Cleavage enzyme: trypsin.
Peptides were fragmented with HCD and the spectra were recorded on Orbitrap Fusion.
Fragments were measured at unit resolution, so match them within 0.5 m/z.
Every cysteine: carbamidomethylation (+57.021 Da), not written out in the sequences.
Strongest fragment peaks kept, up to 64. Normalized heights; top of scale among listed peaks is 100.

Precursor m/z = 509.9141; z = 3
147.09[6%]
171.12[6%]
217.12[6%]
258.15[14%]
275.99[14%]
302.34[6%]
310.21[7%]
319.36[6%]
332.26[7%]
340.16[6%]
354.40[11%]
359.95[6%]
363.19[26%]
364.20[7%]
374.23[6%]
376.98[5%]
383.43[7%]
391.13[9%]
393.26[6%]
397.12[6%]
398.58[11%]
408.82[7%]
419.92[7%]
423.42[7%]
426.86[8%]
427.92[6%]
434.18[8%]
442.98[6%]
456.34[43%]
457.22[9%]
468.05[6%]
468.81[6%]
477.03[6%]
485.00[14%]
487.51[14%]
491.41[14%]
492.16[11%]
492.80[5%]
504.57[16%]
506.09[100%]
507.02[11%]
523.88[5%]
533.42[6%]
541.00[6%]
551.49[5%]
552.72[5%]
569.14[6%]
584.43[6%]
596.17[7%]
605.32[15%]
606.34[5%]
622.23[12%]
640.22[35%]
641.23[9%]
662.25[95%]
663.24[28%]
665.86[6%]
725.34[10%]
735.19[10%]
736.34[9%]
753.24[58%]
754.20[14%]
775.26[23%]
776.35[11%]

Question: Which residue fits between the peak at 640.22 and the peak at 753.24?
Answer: The peaks are 113.02 apart, matching leucine or isoleucine (L/I) with residue mass 113.08.

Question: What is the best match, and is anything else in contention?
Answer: SENHTALIGVDDEK [firm]

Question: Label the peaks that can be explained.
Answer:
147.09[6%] y1
171.12[6%] ?
217.12[6%] b2
258.15[14%] ?
275.99[14%] y2
302.34[6%] ?
310.21[7%] ?
319.36[6%] ?
332.26[7%] ?
340.16[6%] ?
354.40[11%] ?
359.95[6%] ?
363.19[26%] ?
364.20[7%] ?
374.23[6%] ?
376.98[5%] ?
383.43[7%] ?
391.13[9%] y3
393.26[6%] ?
397.12[6%] ?
398.58[11%] ?
408.82[7%] ?
419.92[7%] ?
423.42[7%] ?
426.86[8%] ?
427.92[6%] ?
434.18[8%] ?
442.98[6%] ?
456.34[43%] ?
457.22[9%] ?
468.05[6%] b4
468.81[6%] ?
477.03[6%] ?
485.00[14%] ?
487.51[14%] ?
491.41[14%] ?
492.16[11%] ?
492.80[5%] ?
504.57[16%] ?
506.09[100%] y4
507.02[11%] y4 isotope
523.88[5%] ?
533.42[6%] ?
541.00[6%] ?
551.49[5%] ?
552.72[5%] ?
569.14[6%] ?
584.43[6%] ?
596.17[7%] ?
605.32[15%] y5
606.34[5%] y5 isotope
622.23[12%] b6-H2O
640.22[35%] b6
641.23[9%] b6 isotope
662.25[95%] y6
663.24[28%] y6 isotope
665.86[6%] ?
725.34[10%] ?
735.19[10%] ?
736.34[9%] ?
753.24[58%] b7
754.20[14%] b7 isotope
775.26[23%] y7
776.35[11%] y7 isotope